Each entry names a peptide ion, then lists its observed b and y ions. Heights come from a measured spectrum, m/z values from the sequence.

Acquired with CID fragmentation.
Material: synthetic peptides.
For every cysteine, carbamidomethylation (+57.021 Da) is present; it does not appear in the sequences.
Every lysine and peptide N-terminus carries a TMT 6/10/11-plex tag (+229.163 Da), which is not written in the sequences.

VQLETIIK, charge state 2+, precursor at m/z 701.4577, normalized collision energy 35
329.239	60	b1
376.276	100	y1
457.297	90	b2
473.313	1	y6 2+
489.360	96	y2
570.381	58	b3
602.444	36	y3
703.492	4	y4
800.472	49	b5
832.534	66	y5
913.556	66	b6
945.618	61	y6
1026.640	64	b7
1073.677	79	y7

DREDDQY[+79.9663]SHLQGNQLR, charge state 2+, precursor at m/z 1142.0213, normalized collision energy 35
345.197	7	b1
416.262	2	y3
501.298	8	b2
530.305	2	y4
587.326	9	y5
630.341	8	b3
648.298	4	y10 2+
715.385	9	y6
728.291	11	b9 2+
745.368	68	b4
827.354	2	y13 2+
828.469	7	y7
860.395	100	b5
965.528	13	y8
969.926	48	y15 2+
988.453	5	b6
998.423	2	b14 2+
1052.560	7	y9
1054.965	11	b15 2+
1231.483	4	b7
1295.589	3	y10
1318.515	2	b8
1423.648	17	y11
1455.574	4	b9
1538.675	43	y12
1568.658	3	b10
1653.702	4	y13
1696.717	4	b11
1867.781	1	b13
1938.845	5	y15
1995.839	2	b14

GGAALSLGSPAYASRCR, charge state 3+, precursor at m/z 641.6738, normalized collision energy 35
246.129	19	y3 2+
325.164	2	y5 2+
335.150	6	y2
344.213	2	b2
406.695	4	y6 2+
415.250	9	b3
442.214	2	y7 2+
486.287	19	b4
490.740	36	y8 2+
491.251	2	y3
534.256	6	y9 2+
562.767	11	y10 2+
578.283	4	y4
599.371	26	b5
619.309	13	y11 2+
649.320	2	y5
662.825	6	y12 2+
686.403	28	b6
719.367	9	y13 2+
754.886	9	y14 2+
790.404	9	y15 2+
794.936	19	b15 2+
799.488	6	b7
812.383	4	y6
818.915	9	y16 2+
856.509	15	b8
874.951	26	b16 2+
883.420	100	y7
943.541	17	b9
980.473	11	y8
1124.527	4	y10

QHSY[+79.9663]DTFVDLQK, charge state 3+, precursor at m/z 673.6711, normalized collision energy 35
248.147	6	b2 2+
309.213	3	y3 2+
358.229	2	b1
366.726	1	y4 2+
376.276	78	y1
413.178	3	b4 2+
416.260	4	y5 2+
489.795	5	y6 2+
495.288	2	b2
504.334	88	y2
521.216	19	b6 2+
540.319	3	y7 2+
582.320	4	b3
594.750	59	b7 2+
617.418	34	y3
644.284	62	b8 2+
701.798	100	b9 2+
719.347	2	y9 2+
732.445	52	y4
758.340	81	b10 2+
822.369	84	b11 2+
825.349	4	b4
831.514	16	y5
940.376	3	b5
978.582	4	y6
1041.424	3	b6
1188.492	11	b7
1287.561	2	b8
1402.588	2	b9

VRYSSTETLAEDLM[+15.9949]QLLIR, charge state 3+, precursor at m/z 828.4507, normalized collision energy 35
288.203	9	y2
401.287	17	y3
514.371	13	y4
526.782	35	b7 2+
577.306	43	b8 2+
633.848	52	b9 2+
642.430	26	y5
669.367	65	b10 2+
733.888	61	b11 2+
789.465	26	y6
791.402	100	b12 2+
847.944	26	b13 2+
902.549	30	y7
921.461	13	b14 2+
985.491	26	b15 2+
1017.576	30	y8
1042.033	48	b16 2+
1052.557	13	b7
1098.575	52	b17 2+
1146.619	35	y9
1153.605	35	b8
1155.117	39	b18 2+
1217.656	30	y10
1266.689	13	b9
1337.726	9	b10

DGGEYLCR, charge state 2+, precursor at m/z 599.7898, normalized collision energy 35
175.119	13	y1
335.150	8	y2
345.197	70	b1
370.673	4	y5 2+
402.219	8	b2
427.695	1	y7 2+
448.234	8	y3
459.240	11	b3
588.283	81	b4
611.297	79	y4
740.340	3	y5
751.346	78	b5
797.361	8	y6
854.383	98	y7
864.430	100	b6
1024.461	43	b7

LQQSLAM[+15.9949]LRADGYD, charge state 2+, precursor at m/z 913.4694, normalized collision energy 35
343.254	7	b1
471.313	7	b2
599.371	7	b3
686.403	7	b4
696.295	7	y6
736.908	100	b11 2+
799.488	13	b5
846.951	33	b13 2+
870.525	13	b6

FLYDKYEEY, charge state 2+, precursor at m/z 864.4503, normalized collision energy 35
377.239	15	b1
490.323	14	b2
563.339	12	b5 2+
644.871	20	b6 2+
653.386	10	b3
709.392	80	b7 2+
768.413	84	b4
773.913	100	b8 2+
960.488	74	y5
1075.515	15	y6
1125.671	1	b5
1238.578	21	y7
1288.734	1	b6
1351.662	19	y8
1417.777	1	b7

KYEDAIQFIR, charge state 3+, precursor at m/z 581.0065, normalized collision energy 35
175.119	6	y1
288.203	1	y2
294.218	7	b1 2+
375.749	4	b2 2+
431.743	1	y7 2+
435.271	3	y3
440.271	19	b3 2+
497.784	100	b4 2+
533.303	25	b5 2+
563.330	8	y4
587.428	1	b1
589.845	17	b6 2+
653.874	68	b7 2+
676.414	6	y5
727.408	31	b8 2+
747.451	55	y6
783.950	19	b9 2+
862.478	11	y7
991.521	3	y8
994.561	1	b4
1065.598	1	b5
1154.584	5	y9
1178.682	3	b6

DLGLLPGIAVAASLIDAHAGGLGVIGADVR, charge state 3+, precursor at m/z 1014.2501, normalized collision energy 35
345.197	8	b1
365.216	1	y7 2+
389.214	1	y3
458.281	4	b2
460.251	1	y4
515.303	9	b3
517.273	10	y5
611.339	7	y13 2+
628.387	25	b4
630.357	9	y6
646.857	14	y14 2+
704.371	5	y15 2+
729.425	3	y7
741.471	88	b5
786.447	23	y8
860.971	2	y18 2+
895.545	13	b7
896.489	3	y19 2+
899.531	5	y9
956.552	14	y10
979.070	43	b18 2+
981.542	11	y21 2+
1017.061	1	y22 2+
1043.099	2	b20 2+
1071.610	13	b21 2+
1079.666	14	b9
1084.611	39	y12
1102.113	3	y24 2+
1128.152	26	b22 2+
1150.640	35	y25 2+
1156.662	13	b23 2+
1178.735	7	b10
1206.197	19	b24 2+
1207.182	16	y26 2+
1221.670	20	y13
1249.772	7	b11
1262.739	17	b25 2+
1263.724	7	y27 2+
1291.249	8	b26 2+
1292.707	25	y14
1320.809	11	b12
1326.768	7	b27 2+
1348.776	11	y29 2+
1384.281	100	b28 2+
1407.841	29	b13
1433.816	13	b29 2+
1520.925	20	b14
1634.009	9	b15
1720.934	3	y18
1749.036	14	b16
1791.971	2	y19
1820.073	10	b17
1863.008	3	y20

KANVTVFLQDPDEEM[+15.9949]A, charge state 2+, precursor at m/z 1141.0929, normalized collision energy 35
587.428	9	b1
610.202	17	y5
658.465	4	b2
666.426	11	b8 2+
707.255	57	y6
730.456	12	b9 2+
772.508	10	b3
787.969	69	b10 2+
822.282	14	y7
836.495	2	b11 2+
871.577	17	b4
894.009	26	b12 2+
950.341	7	y8
958.530	12	b13 2+
972.624	20	b5
1023.051	26	b14 2+
1063.425	9	y9
1071.693	52	b6
1096.569	11	b15 2+
1210.493	13	y10
1218.761	38	b7
1309.562	2	y11
1331.845	33	b8
1410.609	2	y12
1459.904	42	b9
1574.931	100	b10
1787.010	2	b12
1916.053	2	b13

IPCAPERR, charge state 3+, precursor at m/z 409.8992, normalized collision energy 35
166.114	100	y2 2+
175.119	46	y1
230.635	20	y3 2+
279.161	30	y4 2+
314.680	15	y5 2+
331.220	12	y2
343.254	51	b1
394.695	67	y6 2+
440.307	83	b2
443.222	83	y7 2+
460.263	5	y3
527.289	49	b7 2+
557.315	36	y4
600.338	33	b3
628.353	4	y5
671.375	24	b4
885.436	1	y7
897.470	38	b6